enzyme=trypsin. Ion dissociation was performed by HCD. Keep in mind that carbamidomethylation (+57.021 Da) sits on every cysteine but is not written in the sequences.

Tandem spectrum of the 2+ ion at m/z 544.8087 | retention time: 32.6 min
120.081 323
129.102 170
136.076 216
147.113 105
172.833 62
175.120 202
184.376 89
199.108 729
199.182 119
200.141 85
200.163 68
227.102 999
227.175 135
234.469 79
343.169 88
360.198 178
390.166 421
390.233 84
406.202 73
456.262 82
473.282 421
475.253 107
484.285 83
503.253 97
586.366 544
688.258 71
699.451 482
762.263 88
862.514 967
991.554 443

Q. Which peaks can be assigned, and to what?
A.
175.120  y1 +R
360.198  y3 +GQ
473.282  y4 +L
586.366  y5 +L
699.451  y6 +L
862.514  y7 +Y
991.554  y8 +E
227.102  b2 +PE
390.166  b3 +Y
503.253  b4 +L
343.169  y3-NH3
199.108  a2
475.253  a4
199.182  int. LL-CO
227.175  int. LL
136.076  immonium Y

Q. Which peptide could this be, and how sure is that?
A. {"PEYLLLGQR": "99%"}

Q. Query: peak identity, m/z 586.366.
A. m/z 586.366 is labelled y5, which refers to the last 5 residues (LLGQR), charge 1+.

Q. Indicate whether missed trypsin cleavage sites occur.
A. Count: 0.

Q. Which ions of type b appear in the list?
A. b2, b3 and b4.